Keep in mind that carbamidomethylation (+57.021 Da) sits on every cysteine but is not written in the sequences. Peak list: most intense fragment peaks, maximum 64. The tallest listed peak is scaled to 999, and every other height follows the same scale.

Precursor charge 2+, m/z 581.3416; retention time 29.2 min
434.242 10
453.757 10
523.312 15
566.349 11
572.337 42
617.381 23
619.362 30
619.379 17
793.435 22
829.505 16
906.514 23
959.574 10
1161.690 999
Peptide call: VRISYPISAR - 0.90
PTMs: none
Molecular formula: C52H88N16O14
Theoretical neutral mass: 1160.6666 Da
Error: +1.8 ppm
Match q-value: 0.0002
Neutral mass: 1160.669 Da
Peaks accounted for:
- 1161.690: p
- 572.337: p-H2O²⁺
- 619.362: b5
- 906.514: y8
- 793.435: y7
- 829.505: b7
- 453.757: y8²⁺

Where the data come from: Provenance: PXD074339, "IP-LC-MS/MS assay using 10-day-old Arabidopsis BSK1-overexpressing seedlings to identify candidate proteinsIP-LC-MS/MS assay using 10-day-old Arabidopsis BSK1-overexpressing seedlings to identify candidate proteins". Sampled organism(s): Arabidopsis thaliana. Recorded for this sample: material: seedlings; time: 10 days; extract: anti-GFP immunoprecipitation. Digestion protease: trypsin. Peptides were fragmented with CID and the spectra were recorded on timsTOF Pro.